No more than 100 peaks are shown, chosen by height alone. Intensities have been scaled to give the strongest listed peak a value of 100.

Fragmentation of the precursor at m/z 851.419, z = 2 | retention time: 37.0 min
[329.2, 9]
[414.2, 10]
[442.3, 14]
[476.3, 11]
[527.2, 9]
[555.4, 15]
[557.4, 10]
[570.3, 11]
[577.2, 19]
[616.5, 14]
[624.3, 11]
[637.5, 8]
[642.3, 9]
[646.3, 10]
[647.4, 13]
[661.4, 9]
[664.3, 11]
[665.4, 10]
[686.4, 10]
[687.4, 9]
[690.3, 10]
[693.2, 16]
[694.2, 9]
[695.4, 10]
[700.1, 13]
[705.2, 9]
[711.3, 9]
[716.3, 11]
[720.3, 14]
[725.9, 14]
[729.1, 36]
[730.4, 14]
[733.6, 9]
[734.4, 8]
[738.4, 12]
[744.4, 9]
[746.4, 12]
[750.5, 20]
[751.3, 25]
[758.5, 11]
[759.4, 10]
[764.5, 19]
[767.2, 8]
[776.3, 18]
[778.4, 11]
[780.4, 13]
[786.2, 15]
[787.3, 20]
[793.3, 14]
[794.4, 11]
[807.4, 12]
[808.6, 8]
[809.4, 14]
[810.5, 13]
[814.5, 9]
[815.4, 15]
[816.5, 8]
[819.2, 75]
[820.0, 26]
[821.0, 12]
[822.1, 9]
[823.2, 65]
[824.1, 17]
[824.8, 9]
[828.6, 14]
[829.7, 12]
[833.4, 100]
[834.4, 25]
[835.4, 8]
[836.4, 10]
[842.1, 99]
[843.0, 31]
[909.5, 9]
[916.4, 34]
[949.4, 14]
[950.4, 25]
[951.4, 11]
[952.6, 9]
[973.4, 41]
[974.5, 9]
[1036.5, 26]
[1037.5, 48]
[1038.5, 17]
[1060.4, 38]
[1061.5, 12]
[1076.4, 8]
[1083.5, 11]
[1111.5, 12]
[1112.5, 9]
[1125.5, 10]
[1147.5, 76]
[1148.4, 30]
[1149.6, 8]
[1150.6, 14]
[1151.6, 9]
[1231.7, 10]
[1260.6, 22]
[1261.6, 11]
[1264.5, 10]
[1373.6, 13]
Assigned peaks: 476.3: y4 | 577.2: y5 | 690.3: y6 | 819.2: y7 | 916.4: y8 | 973.4: y9 | 1060.4: y10 | 1147.5: y11 | 1260.6: y12 | 442.3: b4 | 555.4: b5 | 642.3: b6 | 1125.5: b11 | 624.3: b6-H2O | 711.3: b7-H2O | 527.2: a5 | 842.1: parent-H2O²⁺ | 974.5: y9 iso1 | 1061.5: y10 iso1 | 1148.4: y11 iso1 | 1261.6: y12 iso1
Suggested sequence: PSAWLSSGPELTGM[Oxidation]PR
Confidence in the match: confident
PTMs: oxidation on M14
Chemical formula: C74H116N20O24S
Monoisotopic mass: 1700.8192 Da
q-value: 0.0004

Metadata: Sample details: run type: standard; material: synthetic tryptic peptide pool. These are CID spectra acquired on Orbitrap Fusion ETD. Fragment m/z values are accurate only to about 0.5. These are synthetic peptides, not a digest.